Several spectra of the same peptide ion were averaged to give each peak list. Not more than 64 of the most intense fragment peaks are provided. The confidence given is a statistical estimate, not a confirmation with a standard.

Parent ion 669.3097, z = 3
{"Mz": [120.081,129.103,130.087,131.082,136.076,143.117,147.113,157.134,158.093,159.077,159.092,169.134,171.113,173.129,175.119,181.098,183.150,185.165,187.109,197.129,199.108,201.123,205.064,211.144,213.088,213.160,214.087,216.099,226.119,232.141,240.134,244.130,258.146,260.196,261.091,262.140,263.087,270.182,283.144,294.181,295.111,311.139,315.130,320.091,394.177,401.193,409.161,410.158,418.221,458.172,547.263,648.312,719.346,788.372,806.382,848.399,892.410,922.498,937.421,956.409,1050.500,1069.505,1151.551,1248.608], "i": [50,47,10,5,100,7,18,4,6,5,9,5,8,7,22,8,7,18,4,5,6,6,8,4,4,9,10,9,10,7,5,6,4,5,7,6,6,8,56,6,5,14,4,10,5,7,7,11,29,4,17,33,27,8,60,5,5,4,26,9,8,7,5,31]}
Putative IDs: {"YFM[Oxidation]GDKPTLMSATEWGR": 0.99}
PTMs: oxidation on M3
Chemical formula: C89H132N22O27S2
Calculated mass: 2004.9074 Da
Explained intensity: 69%
Protein match: Soluble lytic murein transglycosylase (slt, P0AGC3)
Taxon: Escherichia coli
Peaks accounted for: 120.081: imm F; 131.082: int(SA-CO); 136.076: imm Y; 158.093: y1-NH3+; 159.077: int(SA); 159.092: imm W; 171.113: int(PT-CO); 175.119: y1+; 181.098: int(PT-H2O); 199.108: int(PT); 205.064: int(M[Oxidation]G); 232.141: y2+; 244.130: int(DK); 283.144: a2+; 295.111: int(FM[Oxidation]); 311.139: b2+; 320.091: int(M[Oxidation]GD); 394.177: b3-CH4SO+; 401.193: y3-NH3+; 418.221: y3+; 458.172: b3+; 547.263: y4+; 648.312: y5+; 719.346: y6+; 788.372: y7-H2O+; 806.382: y7+; 848.399: y15++; 892.410: b8-CH4SO+; 937.421: y8+; 1050.500: y9+; 1069.505: b9+; 1151.551: y10+; 1248.608: y11+

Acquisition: The sample derives from Escherichia coli. Dissociation method: HCD.